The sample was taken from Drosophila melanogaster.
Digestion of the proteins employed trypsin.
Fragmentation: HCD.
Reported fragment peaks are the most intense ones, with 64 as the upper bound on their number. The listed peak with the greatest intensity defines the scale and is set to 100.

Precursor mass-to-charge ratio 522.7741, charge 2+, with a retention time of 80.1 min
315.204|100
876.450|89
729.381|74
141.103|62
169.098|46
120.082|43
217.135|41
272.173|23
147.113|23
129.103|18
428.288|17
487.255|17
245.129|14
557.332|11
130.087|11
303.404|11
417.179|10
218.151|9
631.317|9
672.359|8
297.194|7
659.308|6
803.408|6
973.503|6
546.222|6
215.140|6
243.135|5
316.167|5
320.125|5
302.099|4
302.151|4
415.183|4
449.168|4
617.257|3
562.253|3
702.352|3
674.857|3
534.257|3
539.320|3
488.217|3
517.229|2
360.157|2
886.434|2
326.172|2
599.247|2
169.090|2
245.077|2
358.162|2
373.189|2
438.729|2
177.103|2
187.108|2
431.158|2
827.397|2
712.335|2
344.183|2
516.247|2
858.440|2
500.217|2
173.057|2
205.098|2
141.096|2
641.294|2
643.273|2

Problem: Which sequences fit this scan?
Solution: APFGDELPAK
Confidence: 99%

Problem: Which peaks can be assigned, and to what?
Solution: y1 (147.113), y2 (218.151), y3 (315.204), y4 (428.288), y5 (557.332), y6 (672.359), y7 (729.381), y8 (876.450), y8++ (438.729), y9 (973.503), y9++ (487.255), b2 (169.098), b3 (316.167), b4 (373.189), b5 (488.217), b6 (617.257), b8 (827.397), y1-H2O (129.103), y1-NH3 (130.087), y3-H2O (297.194), y5-H2O (539.320), y8-H2O (858.440), b6-H2O (599.247), b7-H2O (712.335), a2 (141.103), GD internal (173.057), FG-CO internal (177.103), FG internal (205.098), EL-CO internal (215.140), PF-CO internal (217.135), EL internal (243.135), DE internal (245.077), PF internal (245.129), GDE internal (302.099), PFG internal (302.151), FGD internal (320.125), DEL internal (358.162), GDEL internal (415.183), PFGD internal (417.179), FGDE internal (449.168), PFGDE internal (546.222), PFGDEL internal (659.308), immonium F (120.082)

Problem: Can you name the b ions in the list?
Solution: b2, b3, b4, b5, b6 and b8.

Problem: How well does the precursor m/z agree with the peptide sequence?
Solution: theoretical_mz=522.7717; error=+4.7 ppm.